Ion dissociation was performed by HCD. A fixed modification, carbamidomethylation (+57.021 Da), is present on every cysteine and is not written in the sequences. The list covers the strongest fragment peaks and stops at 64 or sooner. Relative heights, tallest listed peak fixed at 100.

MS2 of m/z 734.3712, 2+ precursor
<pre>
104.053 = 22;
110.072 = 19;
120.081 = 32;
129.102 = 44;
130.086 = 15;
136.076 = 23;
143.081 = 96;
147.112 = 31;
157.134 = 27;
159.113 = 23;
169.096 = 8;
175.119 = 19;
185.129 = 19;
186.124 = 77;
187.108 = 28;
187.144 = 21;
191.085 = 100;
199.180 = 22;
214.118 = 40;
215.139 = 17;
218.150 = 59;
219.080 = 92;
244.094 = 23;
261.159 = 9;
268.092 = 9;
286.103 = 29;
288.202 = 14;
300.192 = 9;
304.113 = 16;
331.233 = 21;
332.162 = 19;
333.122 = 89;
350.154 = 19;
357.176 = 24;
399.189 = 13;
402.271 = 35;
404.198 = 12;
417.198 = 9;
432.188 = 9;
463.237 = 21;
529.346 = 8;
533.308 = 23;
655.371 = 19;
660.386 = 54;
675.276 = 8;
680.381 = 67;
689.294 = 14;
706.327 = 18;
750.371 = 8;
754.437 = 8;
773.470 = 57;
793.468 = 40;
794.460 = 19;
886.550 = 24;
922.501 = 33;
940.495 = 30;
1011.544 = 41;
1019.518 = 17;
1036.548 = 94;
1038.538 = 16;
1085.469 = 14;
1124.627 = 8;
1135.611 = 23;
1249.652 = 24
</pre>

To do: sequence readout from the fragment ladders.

Since the precursor at m/z 734.3712 has charge 2+, its neutral mass is 1466.728 Da.

y ladder, read from the C-terminal end, beginning with water plus a proton (19.018):
y1 147.112: +128.094 = K
y2 218.150: +71.038 = A
y3 331.233: +113.083 = L/I
y4 402.271: +71.038 = A
y5 533.308: +131.037 = M
y6 680.381: +147.073 = F
y7 793.468: +113.087 = L/I
y8 922.501: +129.033 = E
y9 1036.548: +114.047 = N
y10 1135.611: +99.063 = V
y11 1249.652: +114.041 = N
What remains between the final y ion and the whole peptide (MH+)? 218.08 = possibly A + M(+15.99), or M + S

From a start of one proton (1.007), the b ions read from the N-terminal end:
b2 219.080: +218.073 = possibly A + M(+15.99), or M + S
b3 333.122: +114.042 = N
b4 432.188: +99.066 = V
b6 675.276: +243.088 = possibly D + Q, or E + N, or G + W

So far the sequence reads (218.073 Da)NVNELFMALAK, with masses in place of the unread parts. L stands for leucine or isoleucine, which have the same mass.

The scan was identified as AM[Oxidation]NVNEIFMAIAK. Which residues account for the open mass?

218.073 Da is AM[Oxidation], whose residues add up to 218.073.
Whole peptide: calculated 1466.726 Da, measured 1466.728.

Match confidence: very high
Fragment ions:
y1: 147.112
y2: 218.150
y3: 331.233
y4: 402.271
y5: 533.308
y6: 680.381
y7: 793.468
y8: 922.501
y9: 1036.548
y10: 1135.611
y11: 1249.652
b2: 219.080
b3: 333.122
b4: 432.188
b6: 675.276
y1-H2O: 129.102
y1-NH3: 130.086
y9-NH3: 1019.518
a2: 191.085
a4: 404.198
int AI-CO: 157.134
int AI: 185.129
int NV-CO: 186.124
int NV: 214.118
int NE: 244.094
int IF: 261.159
int FMA: 350.154
int NEI: 357.176
int IFMA: 463.237
imm. M: 104.053
imm. F: 120.081